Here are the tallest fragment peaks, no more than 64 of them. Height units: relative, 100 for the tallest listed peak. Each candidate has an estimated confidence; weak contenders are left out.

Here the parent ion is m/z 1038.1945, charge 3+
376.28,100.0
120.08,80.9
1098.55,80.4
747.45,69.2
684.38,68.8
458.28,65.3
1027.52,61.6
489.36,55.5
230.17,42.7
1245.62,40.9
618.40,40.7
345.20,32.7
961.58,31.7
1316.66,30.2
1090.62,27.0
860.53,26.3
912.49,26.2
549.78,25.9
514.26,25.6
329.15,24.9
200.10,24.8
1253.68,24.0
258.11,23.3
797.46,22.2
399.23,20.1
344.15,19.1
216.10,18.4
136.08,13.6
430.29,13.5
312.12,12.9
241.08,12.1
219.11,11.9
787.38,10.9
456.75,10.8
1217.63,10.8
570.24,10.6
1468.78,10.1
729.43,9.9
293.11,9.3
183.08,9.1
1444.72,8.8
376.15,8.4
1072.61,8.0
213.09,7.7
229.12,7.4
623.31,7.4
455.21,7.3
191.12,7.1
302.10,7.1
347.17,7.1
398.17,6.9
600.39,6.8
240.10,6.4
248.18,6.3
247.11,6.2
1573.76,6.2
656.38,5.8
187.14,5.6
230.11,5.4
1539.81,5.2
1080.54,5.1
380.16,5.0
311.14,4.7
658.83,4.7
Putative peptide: (tmt)-DLPELDDAFAQEASQYETIEELK(tmt)
Confidence in the match: 0.99
Mods: a TMT 6/10/11-plex tag on the N-terminus and a TMT 6/10/11-plex tag on K23; Molecular formula: C132[13C]8H216N28[15N]2O49; Matched intensity: 87%; Precursor neutral mass: 3111.562 Da
Annotated peaks: y1 at 376.28, F immonium at 120.08, b8 at 1098.55, y4 at 747.45, b4 at 684.38, b2 at 458.28, b7 at 1027.52, y2 at 489.36, whole tag at 230.17, b9 at 1245.62, y3 at 618.40, b1 at 345.20, y6 at 961.58, b10 at 1316.66, y7 at 1090.62, y5 at 860.53, b6 at 912.49, internal-AQE at 329.15, internal-AQ at 200.10, y8 at 1253.68, internal-QE at 258.11, b5 at 797.46, internal-LDD at 344.15, internal-SQ at 216.10, Y immonium at 136.08, a2 at 430.29, internal-AF at 219.11, a9 at 1217.63, internal-PELDD at 570.24, y10 at 1468.78, y4-H2O at 729.43, internal-YE at 293.11, b11 at 1444.72, y7-H2O at 1072.61, internal-LD at 229.12, internal-PELD at 455.21, internal-AF-CO at 191.12, internal-DDA at 302.10, internal-FAQ at 347.17, y3-H2O at 600.39, internal-QE-H2O at 240.10, b12 at 1573.76, a4 at 656.38, internal-QE-CO at 230.11, y11 at 1539.81, b8-H2O at 1080.54, internal-AQE-H2O at 311.14

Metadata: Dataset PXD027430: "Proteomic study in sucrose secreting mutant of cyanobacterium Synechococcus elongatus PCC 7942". The sample was taken from Synechococcus elongatus PCC 7942 = FACHB-805. The sample: strain: PCC 7942. Protease used: trypsin. Instrument = Q Exactive HF.